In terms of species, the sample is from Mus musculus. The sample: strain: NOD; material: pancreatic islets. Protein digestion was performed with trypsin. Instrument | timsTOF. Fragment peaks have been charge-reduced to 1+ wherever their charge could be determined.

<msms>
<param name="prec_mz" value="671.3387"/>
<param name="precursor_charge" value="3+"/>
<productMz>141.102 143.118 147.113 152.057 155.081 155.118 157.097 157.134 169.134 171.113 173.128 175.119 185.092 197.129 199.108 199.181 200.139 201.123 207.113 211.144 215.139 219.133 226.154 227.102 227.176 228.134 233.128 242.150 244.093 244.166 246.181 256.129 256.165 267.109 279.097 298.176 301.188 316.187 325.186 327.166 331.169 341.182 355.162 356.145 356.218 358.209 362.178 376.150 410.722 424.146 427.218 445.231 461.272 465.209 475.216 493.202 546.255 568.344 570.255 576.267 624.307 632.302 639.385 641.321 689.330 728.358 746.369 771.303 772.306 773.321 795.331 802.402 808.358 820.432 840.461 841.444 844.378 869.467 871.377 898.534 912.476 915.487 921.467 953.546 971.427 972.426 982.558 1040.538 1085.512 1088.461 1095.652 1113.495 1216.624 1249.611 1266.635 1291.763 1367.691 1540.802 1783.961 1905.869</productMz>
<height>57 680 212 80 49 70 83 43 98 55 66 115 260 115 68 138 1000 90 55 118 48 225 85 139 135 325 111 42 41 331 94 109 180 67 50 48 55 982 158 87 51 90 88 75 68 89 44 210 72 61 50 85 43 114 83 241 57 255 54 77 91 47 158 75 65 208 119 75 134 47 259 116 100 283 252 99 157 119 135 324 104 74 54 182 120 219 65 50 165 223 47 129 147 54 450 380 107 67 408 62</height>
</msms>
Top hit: (+57.02)-LPYDVTPEQALSHEEVK
Confidence: 0.65
Runners-up: LPYD(+57.02)VTPEQALSHEEVK, probability 0.05; none of these, probability 0.30
The doubt is over which residue is modified.
Peak labels (best match):
143.12	a1
147.11	y1
171.11	b1
246.18	y2
546.26	b4
624.31	y5-NH3
641.32	y5
728.36	y6
746.37	b6
841.44	y7
912.48	y8
1040.54	y9
1249.61	y11-NH3
1266.64	y11
1367.69	y12